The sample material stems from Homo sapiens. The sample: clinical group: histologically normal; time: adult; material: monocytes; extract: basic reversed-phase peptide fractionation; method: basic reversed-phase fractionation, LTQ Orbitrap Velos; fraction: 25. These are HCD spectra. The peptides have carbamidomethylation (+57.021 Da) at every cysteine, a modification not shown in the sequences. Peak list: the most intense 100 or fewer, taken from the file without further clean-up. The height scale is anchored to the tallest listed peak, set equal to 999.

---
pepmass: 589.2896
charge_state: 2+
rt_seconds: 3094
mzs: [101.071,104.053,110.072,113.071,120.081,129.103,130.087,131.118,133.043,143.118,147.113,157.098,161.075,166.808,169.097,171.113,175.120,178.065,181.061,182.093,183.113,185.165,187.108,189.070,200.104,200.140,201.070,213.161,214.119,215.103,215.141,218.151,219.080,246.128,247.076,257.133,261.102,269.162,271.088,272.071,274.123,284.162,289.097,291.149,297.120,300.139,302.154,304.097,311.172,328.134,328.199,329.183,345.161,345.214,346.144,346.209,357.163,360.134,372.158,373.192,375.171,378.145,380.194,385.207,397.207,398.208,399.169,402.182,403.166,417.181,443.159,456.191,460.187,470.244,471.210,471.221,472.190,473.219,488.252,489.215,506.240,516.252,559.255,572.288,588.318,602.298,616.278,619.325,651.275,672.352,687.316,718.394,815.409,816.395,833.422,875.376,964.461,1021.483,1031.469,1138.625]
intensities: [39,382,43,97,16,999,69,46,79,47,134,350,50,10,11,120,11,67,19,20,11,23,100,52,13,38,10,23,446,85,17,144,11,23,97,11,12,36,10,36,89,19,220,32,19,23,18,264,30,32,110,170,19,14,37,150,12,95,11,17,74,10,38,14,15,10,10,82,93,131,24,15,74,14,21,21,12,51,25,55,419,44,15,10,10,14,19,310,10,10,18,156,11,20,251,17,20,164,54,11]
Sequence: [Carbamyl]-LGMDVLCQAK, probability 0.99
Precursor error: +1.3 ppm | Order not fixed by the main ion series: none
Fragment ions: immonium Q (101.071) | immonium M (104.053) | a1 (129.103) | y1-17 (130.087) | immonium C(cam) (133.043) | y1 (147.113) | b1 (157.098) | internal-GM-28 (161.075) | internal-VL-28 (185.165) | internal-DV-28 (187.108) | internal-GM (189.070) | internal-QA (200.104) | y2-18 (200.140) | internal-VL (213.161) | b2 (214.119) | internal-DV (215.103) | y2 (218.151) | internal-MD-28 (219.080) | internal-LC-28 (246.128) | internal-MD (247.076) | internal-CQ-28 (261.102) | internal-LC (274.123) | internal-CQ (289.097) | internal-GMD (304.097) | y3-18 (328.199) | y3-17 (329.183) | b3 (345.161) | internal-MDV (346.144) | y3 (346.209) | internal-CQA (360.134) | internal-VLC (373.192) | internal-LCQ (402.182) | internal-GMDV (403.166) | b4 (460.187) | internal-LCQA (473.219) | y4-17 (489.215) | y4 (506.240) | b5 (559.255) | y5-17 (602.298) | y5 (619.325) | y6 (718.394) | y7-18 (815.409) | y7-17 (816.395) | y7 (833.422) | y8 (964.461) | y9 (1021.483) | b9 (1031.469)